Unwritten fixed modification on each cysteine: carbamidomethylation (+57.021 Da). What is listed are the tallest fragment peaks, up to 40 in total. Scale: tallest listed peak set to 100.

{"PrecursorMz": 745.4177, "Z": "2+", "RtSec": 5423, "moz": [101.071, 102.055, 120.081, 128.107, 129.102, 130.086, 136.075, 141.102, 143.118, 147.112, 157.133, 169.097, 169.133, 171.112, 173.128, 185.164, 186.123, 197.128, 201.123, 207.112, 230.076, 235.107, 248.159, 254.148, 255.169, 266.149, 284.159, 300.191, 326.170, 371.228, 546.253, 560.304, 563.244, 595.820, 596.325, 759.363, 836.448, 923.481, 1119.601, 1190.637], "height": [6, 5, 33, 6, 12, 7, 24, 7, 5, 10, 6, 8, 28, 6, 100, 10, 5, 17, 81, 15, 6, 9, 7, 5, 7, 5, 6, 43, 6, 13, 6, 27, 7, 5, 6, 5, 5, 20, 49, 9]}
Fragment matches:
m/z 120.081: imm F
m/z 129.102: y1-H2O
m/z 130.086: y1-NH3
m/z 141.102: int(AP-CO)
m/z 143.118: int(VA-CO)
m/z 147.112: y1
m/z 169.097: int(AP)
m/z 169.133: int(PV-CO)
m/z 171.112: int(VA)
m/z 173.128: a2
m/z 197.128: int(PV)
m/z 201.123: b2
m/z 207.112: int(SF-CO)
m/z 230.076: int(DN)
m/z 235.107: int(SF)
m/z 248.159: y2
m/z 266.149: int(PVS-H2O)
m/z 284.159: int(PVS)
m/z 300.191: b3
m/z 371.228: b4
m/z 546.253: int(PVSFD)
m/z 560.304: y10++
m/z 595.820: y11++
m/z 596.325: y11++ iso1
m/z 836.448: y7
m/z 923.481: y8
m/z 1119.601: y10
m/z 1190.637: y11
Proposed peptide: SIVAPVSFDNVLTK [99%]
Molecular formula: C68H112N16O21
Monoisotopic mass: 1488.8188 Da
Error: +1.4 ppm
Share of listed intensity explained: 86%
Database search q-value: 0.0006
Specificity: one end was not made by the enzyme
Stretches of unproven order: S1-I2, P5-V6, F8-L12

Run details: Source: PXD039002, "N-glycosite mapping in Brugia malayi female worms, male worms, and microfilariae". The sample was taken from Brugia malayi. Recorded for this sample: material: microfilariae; time: microfilariae; treatment: PNGase F deglycosylation in 18O water; extract: total tryptic peptides (no enrichment). The peptides come from proteins digested with trypsin. Mass spectrometer: Q Exactive. Fragmentation method: HCD.